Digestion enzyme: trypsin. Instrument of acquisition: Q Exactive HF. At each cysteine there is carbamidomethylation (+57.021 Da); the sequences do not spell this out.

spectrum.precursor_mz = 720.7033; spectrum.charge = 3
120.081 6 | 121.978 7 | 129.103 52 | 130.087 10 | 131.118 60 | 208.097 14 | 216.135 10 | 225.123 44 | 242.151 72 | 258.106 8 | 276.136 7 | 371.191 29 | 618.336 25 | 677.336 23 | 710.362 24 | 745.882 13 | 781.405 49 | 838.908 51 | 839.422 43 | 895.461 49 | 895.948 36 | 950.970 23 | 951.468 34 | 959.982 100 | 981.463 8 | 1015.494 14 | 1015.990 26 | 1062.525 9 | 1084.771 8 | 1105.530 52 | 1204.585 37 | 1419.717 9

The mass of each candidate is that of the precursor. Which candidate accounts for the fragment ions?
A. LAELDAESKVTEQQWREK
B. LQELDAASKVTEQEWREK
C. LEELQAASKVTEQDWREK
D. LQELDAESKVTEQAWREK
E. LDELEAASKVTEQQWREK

B. b and y ions with a match: 1 for A, 12 for B, 1 for C, 8 for D and 1 for E.

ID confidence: confident
Peak labels: 959.982 = y16++, 242.151 = b2+, 1105.530 = y8+, 129.103 = y1-H2O+, 838.908 = y14++, 895.461 = y15++, 781.405 = y13++, 225.123 = b2-NH3+, 1204.585 = y9+, 951.468 = y16-NH3++, 371.191 = b3+, 1015.990 = y17-NH3++ isotope, 618.336 = y4+, 710.362 = y11++, 950.970 = y16-H2O++, 1015.494 = y17-NH3++, 745.882 = y12++, 216.135 = internal-SK, 130.087 = y1-NH3+, 1419.717 = y11+, 258.106 = internal-QE